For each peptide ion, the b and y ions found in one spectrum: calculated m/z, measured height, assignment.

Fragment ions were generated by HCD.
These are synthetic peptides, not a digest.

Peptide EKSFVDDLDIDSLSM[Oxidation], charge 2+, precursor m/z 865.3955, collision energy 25
166.0532 337 y1
253.0853 999 y2
258.1448 29 b2
345.1768 19 b3
366.1693 116 y3
453.2014 99 y4
492.2453 23 b4
525.2429 4 b9^2+
568.2283 108 y5
581.7850 4 b10^2+
591.3137 52 b5
639.2985 19 b11^2+
681.3124 49 y6
682.8145 34 b12^2+
706.3406 44 b6
739.3565 8 b13^2+
782.8725 28 b14^2+
796.3393 50 y7
821.3676 37 b7
909.4234 19 y8
934.4517 59 b8
1024.4503 10 y9
1049.4786 72 b9
1139.4773 19 y10
1162.5626 82 b10
1238.5457 9 y11
1277.5896 74 b11
1364.6216 57 b12
1472.6461 5 y13
1477.7057 128 b13
1564.7377 57 b14

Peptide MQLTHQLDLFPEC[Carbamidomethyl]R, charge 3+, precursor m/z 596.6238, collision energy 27
175.1190 38 y1
260.1064 147 b2
281.1261 381 y4^2+
335.1496 85 y2
354.6603 102 y5^2+
370.1814 28 b6^2+
464.1922 56 y3
484.2369 214 b8^2+
540.7789 63 b9^2+
561.2449 999 y4
611.2970 25 b5
657.8166 65 y10^2+
708.3134 213 y5
739.3556 47 b6
764.8824 200 y12^2+
821.3975 136 y6
828.9117 78 y13^2+
852.4396 35 b7
936.4244 69 y7
967.4666 205 b8
1049.5084 43 y8
1080.5507 278 b9
1177.5670 28 y9
1227.6190 87 b10

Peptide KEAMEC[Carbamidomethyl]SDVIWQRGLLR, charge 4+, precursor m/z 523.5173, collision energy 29
175.1190 142 y1
258.1448 51 b2
288.2030 50 y2
295.1361 45 b5^2+
310.1874 16 y7^3+
329.1819 61 b3
347.8820 54 y8^3+
371.7378 78 y6^2+
375.1515 18 b6^2+
380.9048 26 y9^3+
458.3085 28 y4
460.2224 232 b4
464.7774 708 y7^2+
476.1810 23 b8^2+
501.6014 47 y12^3+
521.3195 999 y8^2+
570.8536 721 y9^2+
589.2650 272 b5
628.3671 683 y10^2+
671.8831 816 y11^2+
749.2957 70 b6
751.8984 177 y12^2+
951.3546 126 b8
1050.4231 44 b9

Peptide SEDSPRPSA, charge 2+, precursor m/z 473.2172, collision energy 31
217.0819 354 b2
264.1505 31 y5^2+
274.1397 88 y3
307.6665 10 y6^2+
332.1089 101 b3
419.1409 13 b4
430.2408 35 y4
527.2936 426 y5
614.3256 538 y6
672.2947 26 b6
729.3526 999 y7
858.3952 32 y8